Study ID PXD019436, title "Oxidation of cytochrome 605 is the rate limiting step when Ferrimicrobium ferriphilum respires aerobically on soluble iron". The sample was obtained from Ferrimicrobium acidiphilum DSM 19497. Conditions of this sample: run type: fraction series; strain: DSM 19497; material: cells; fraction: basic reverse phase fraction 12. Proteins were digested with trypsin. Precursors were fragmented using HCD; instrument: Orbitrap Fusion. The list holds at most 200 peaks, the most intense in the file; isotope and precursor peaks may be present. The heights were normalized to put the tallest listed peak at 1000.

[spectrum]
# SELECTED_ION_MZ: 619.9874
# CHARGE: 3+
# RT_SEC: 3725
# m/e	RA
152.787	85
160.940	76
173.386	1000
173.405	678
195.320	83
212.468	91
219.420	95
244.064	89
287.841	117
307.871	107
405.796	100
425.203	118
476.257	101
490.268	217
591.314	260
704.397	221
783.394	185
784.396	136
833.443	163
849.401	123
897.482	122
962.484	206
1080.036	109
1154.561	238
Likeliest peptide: C[Carbamidomethyl]PLPALMIEELTSIDR, 90%
Formula: C80H136N20O26S2; Precursor error: +1.5 ppm; Share of listed intensity explained: 34%; Bonds covered: 6 of 15; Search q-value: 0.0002; Protein match: Adenylosuccinate lyase (purB, A0A0D8FWF8); Position in protein: 403-418; Residues the ladder does not order: C1-M7, S13-R16
Peak assignments:
mz,ion
591.314,y5
1154.561,b10
704.397,y6
490.268,y4
962.484,y8
783.394,b7
833.443,y7
784.396,b7 iso1